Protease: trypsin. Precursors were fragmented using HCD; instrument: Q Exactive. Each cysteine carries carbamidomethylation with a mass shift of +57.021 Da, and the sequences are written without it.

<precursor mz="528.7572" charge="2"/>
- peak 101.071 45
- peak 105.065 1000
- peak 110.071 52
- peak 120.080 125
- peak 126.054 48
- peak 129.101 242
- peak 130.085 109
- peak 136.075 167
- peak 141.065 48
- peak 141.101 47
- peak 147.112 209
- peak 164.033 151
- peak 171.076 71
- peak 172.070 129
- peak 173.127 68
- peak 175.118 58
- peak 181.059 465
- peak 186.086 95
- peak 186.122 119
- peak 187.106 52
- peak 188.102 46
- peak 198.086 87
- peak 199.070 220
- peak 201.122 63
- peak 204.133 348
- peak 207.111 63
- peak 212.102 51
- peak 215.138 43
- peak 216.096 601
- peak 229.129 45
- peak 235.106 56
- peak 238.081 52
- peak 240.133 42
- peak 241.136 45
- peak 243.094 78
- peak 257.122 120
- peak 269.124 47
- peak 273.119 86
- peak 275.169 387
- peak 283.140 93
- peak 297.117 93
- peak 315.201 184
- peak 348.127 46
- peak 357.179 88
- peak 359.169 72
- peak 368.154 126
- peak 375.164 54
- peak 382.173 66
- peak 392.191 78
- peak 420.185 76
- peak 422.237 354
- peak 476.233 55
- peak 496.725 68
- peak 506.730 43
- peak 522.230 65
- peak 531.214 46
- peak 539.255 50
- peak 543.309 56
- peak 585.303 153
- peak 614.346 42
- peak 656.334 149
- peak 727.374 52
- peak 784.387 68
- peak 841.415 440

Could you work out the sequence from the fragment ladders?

With a charge of 2+, the precursor at m/z 528.7572 amounts to 1055.500 Da as a neutral molecule.

y series, read from the C-terminus, starting from water plus a proton (19.018):
y1 147.112: +128.094 = K
y2 204.133: +57.021 = G
y3 275.169: +71.036 = A
y4 422.237: +147.068 = F
y5 585.303: +163.066 = Y
y6 656.334: +71.031 = A
y7 727.374: +71.040 = A
y8 784.387: +57.013 = G
y9 841.415: +57.028 = G
End of the y ladder to MH+: 215.09 = a gap that may be N + T, or Q + S (this step gives no order)

b series read N-terminus first; origin at a proton (1.007):
b2 216.096: +215.089 = a gap that may be N + T, or Q + S (this step gives no order)
b3 273.119: +57.023 = G

Combined: <215.089>GGAAYFAGK. These steps give only the mass of each gap.

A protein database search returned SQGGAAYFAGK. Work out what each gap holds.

215.089 = SQ (calculated 215.091)
Its calculated mass is 1055.504 Da, and the precursor gives 1055.500.

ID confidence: high
Matched peaks: {"216.096": "b2", "841.415": "y9", "275.169": "y3", "422.237": "y4", "204.133": "y2", "129.101": "y1-18", "199.070": "b2-17", "147.112": "y1", "136.075": "imm Y", "585.303": "y5", "656.334": "y6", "120.080": "imm F", "257.122": "int(GGAA)", "186.122": "y2-18", "130.085": "y1-17", "186.086": "int(QG)", "198.086": "b2-18", "273.119": "b3", "784.387": "y8", "382.173": "int(AYF)", "207.111": "int(AY-28)", "235.106": "int(AY)", "187.106": "y2-17", "727.374": "y7", "188.102": "a2", "101.071": "imm Q"}